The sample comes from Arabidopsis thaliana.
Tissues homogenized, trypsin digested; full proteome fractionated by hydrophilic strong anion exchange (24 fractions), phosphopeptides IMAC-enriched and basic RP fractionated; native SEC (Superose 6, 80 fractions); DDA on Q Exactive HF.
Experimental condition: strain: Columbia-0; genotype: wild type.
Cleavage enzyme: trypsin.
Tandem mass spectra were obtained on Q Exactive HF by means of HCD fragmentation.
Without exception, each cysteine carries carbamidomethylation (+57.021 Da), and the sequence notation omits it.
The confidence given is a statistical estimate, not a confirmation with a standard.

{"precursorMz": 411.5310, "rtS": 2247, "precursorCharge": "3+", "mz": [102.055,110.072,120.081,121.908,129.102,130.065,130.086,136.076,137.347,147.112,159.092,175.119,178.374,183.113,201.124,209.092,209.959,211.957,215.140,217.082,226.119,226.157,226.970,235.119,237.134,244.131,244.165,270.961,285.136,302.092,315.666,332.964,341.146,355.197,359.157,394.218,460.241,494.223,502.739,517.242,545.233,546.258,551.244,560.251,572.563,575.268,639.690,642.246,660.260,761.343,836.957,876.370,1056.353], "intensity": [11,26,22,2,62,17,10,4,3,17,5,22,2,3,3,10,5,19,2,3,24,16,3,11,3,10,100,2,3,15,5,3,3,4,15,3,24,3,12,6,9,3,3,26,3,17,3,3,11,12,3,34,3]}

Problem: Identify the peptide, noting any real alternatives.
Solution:
1. LDKDWDSEPK - 0.99

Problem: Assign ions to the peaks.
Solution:
y2	244.165
y1-H2O	129.102
y7	876.370
y9++	560.251
y4	460.241
y5	575.268
y1	147.112
y2-H2O	226.157
internal DKD	359.157
y6	761.343
y8++	502.739
immonium E	102.055
y1-NH3	130.086
internal DK	244.131
internal DKDW	545.233
immonium W	159.092
y3-H2O	355.197
a2	201.124
y9-H2O++	551.244
y8-NH3++	494.223
internal SE	217.082

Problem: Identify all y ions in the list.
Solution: y1, y2, y4, y5, y6, y7, y8 and y9.